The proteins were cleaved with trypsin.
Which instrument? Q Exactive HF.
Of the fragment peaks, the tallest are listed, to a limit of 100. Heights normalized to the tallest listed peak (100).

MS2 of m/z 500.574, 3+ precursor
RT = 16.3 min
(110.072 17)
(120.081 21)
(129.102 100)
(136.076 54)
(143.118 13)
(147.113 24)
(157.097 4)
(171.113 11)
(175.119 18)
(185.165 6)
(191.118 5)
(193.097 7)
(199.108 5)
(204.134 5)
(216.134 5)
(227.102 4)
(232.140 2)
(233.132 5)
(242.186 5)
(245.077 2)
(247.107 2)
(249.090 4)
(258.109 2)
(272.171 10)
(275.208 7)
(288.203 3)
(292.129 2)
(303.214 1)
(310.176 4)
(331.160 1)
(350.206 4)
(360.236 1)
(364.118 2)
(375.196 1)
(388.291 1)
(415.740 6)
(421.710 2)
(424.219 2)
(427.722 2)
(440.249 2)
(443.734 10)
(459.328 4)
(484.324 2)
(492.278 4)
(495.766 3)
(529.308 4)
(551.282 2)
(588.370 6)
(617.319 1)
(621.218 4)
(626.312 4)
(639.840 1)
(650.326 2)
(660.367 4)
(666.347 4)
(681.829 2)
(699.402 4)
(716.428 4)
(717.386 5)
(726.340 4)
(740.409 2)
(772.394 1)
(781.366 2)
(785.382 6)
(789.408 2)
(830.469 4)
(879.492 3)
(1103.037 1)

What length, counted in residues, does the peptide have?
12 residues.

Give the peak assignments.
y(1)-18 = 129.102 | Imm-Y = 136.076 | y(1) = 147.113 | y(2) = 275.208 | y(5) = 588.370 | y(4) = 459.328 | y(6)-17 = 699.402 | y(6) = 716.428 | b(2) = 249.090 | y(10)^2 = 626.312 | b(5) = 621.218 | y(6)-17^2 = 350.206 | y(8)-17^2 = 495.766 | y(7) = 879.492 | y(7)^2 = 440.249 | b(3) = 364.118 | y(3) = 388.291

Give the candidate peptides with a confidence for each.
M[Oxidation]TDEQYQEALKK - 99%

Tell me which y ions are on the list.
y1, y2, y3, y4, y5, y6, y7 and y10.